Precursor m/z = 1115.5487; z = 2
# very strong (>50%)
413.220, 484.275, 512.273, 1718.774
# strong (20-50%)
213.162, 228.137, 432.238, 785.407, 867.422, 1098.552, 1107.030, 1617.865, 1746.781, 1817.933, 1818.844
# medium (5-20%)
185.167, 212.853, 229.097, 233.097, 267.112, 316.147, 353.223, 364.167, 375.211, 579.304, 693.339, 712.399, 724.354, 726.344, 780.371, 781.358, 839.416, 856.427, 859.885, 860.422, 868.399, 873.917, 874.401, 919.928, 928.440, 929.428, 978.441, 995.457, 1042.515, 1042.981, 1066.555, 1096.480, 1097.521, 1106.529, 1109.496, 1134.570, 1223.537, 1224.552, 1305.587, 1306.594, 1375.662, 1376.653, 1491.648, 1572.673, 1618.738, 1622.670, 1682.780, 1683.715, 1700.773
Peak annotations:
m/z 413.220: y3
m/z 512.273: y4
m/z 712.399: y6
m/z 928.440: y15++
m/z 228.137: b2
m/z 375.211: b3
m/z 724.354: b6
m/z 1096.480: b9
m/z 1224.552: b10
m/z 1718.774: b14
m/z 859.885: b14++
m/z 919.928: y15-NH3++
m/z 1700.773: b14-H2O
m/z 1106.529: prec-H2O++
m/z 1107.030: prec-NH3++
Top hit: LNFHPDQEDQFFSLVHEK, fairly confident
Mods: none | Monoisotopic mass: 2229.0491 Da | Mass error: +15.1 ppm | Cleavages seen: 8 of 17 | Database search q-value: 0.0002 | Measured neutral mass: 2229.083 Da | Order not shown by the fragments: L1-N2, H4-D6, Q7-D9, S13-L14, H16-K18

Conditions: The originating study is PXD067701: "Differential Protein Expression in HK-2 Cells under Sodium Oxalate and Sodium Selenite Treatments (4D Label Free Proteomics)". The sample was sourced from Homo sapiens. Sample conditions: strain: HK-2; material: cells. Proteins were subjected to digestion with trypsin. Spectra from Q Exactive, fragmentation method HCD.